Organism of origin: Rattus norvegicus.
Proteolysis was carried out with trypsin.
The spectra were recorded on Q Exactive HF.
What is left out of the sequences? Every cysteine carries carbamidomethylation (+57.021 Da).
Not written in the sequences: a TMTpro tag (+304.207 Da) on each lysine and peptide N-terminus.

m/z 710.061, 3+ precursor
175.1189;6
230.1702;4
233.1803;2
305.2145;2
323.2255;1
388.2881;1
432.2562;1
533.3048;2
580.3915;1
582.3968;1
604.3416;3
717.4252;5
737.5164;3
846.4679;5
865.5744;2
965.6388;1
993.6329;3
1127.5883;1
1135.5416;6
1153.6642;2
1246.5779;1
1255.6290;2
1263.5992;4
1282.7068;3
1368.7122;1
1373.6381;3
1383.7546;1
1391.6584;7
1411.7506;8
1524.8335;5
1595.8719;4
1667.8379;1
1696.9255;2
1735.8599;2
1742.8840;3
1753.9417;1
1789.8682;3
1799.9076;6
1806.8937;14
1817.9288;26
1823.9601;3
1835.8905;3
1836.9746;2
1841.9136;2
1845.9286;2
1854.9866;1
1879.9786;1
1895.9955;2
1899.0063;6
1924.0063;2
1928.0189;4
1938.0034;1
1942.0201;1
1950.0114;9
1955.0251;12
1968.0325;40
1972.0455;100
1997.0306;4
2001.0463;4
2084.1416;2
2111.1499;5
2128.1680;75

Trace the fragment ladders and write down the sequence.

The neutral mass calculated from the precursor m/z 710.061 and charge 3+ is 2127.161 Da.

y series, read from the C-terminus, beginning at water plus a proton (19.018):
y1 175.1189: +156.1011 = R
y 432.2562: +257.1373 = a gap (could be R + T, in either order)
y 533.3048: +101.0486 = T
y 604.3416: +71.0368 = A
y 717.4252: +113.0836 = L/I
y 846.4679: +129.0427 = E
y 1135.5416: +289.0737 = a gap (could be C(+57.02) + E, in either order)
y 1263.5992: +128.0576 = Q
y 1391.6584: +128.0592 = Q
Spacing between the final y ion and MH+: 736.51 = K(+304.21) with the terminal +304.21

Series: b; read from: N-terminus; start: a proton (1.007):
b1 737.5164: +736.5091 = K(+304.21) with the terminal +304.21
b2 865.5744: +128.0580 = Q
b3 993.6329: +128.0585 = Q
b4 1153.6642: +160.0313 = C(+57.02)
b5 1282.7068: +129.0426 = E
b6 1411.7506: +129.0438 = E
b7 1524.8335: +113.0829 = L/I
b8 1595.8719: +71.0384 = A
b9 1696.9255: +101.0536 = T
b10 1753.9417: +57.0162 = G
b11 1854.9866: +101.0449 = T
Step from the final b ion to the whole peptide (MH+ - H2O): 255.17 = a gap (could be R + V, in either order)

Across the two ladders, b 1854.9866 to the complement of y 175.1189: 99.07 = V

Peptide: KQQCEELATGTVR | calculated mass: 2127.160 Da. Caveat: nothing in these steps tells L from I.

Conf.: 0.99
Peaks accounted for:
- 175.1189: y1
- 432.2562: y4
- 533.3048: y5
- 604.3416: y6
- 717.4252: y7
- 846.4679: y8
- 1135.5416: y10
- 1263.5992: y11
- 1391.6584: y12
- 737.5164: b1
- 865.5744: b2
- 993.6329: b3
- 1153.6642: b4
- 1282.7068: b5
- 1411.7506: b6
- 1524.8335: b7
- 1595.8719: b8
- 1696.9255: b9
- 1753.9417: b10
- 1854.9866: b11
- 1246.5779: y11-NH3
- 1373.6381: y12-H2O
- 1836.9746: b11-H2O
- 965.6388: a3
- 1383.7546: a6
- 2128.1680: precursor
- 305.2145: cleaved tag